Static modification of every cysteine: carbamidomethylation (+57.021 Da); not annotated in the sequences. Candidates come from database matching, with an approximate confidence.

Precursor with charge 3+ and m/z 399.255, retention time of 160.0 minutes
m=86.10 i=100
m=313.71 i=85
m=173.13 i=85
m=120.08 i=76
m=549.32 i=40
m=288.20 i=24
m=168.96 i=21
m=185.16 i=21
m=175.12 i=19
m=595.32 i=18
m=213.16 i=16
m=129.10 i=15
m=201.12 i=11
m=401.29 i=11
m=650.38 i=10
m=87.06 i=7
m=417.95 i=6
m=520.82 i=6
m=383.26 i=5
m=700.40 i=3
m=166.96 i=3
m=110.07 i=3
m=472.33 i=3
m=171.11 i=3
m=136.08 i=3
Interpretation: IVVALGGNALLR
Estimated confidence: 0.99
Elemental formula: C54H98N16O14
Share of listed intensity explained: 35%
Protein match: Carbamate kinase (arcC, Q88P54)
Protein positions: 3-14
Protein's organism: Pseudomonas putida
Measured neutral mass: 1194.743 Da
Order taken from the database: I1-V2, V3-A4, G6-N8
Explained peaks:
ion	m/z
immonium L/I	86.10
immonium N	87.06
y1	175.12
a2	185.16
b2	213.16
y2	288.20
b4	383.26
y3	401.29
y4	472.33
y7	700.40

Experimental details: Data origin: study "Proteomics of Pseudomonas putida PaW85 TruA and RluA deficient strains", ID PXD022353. Sample: Pseudomonas putida KT2440. Conditions of this sample: strain: PaW85 (KT2440 isogenic); material: whole cells; genotype: rluA deletion; medium: M9 glucose + casamino acids; time: mid-log phase. Peptides were generated by digestion with trypsin. Instrument | LTQ Orbitrap XL.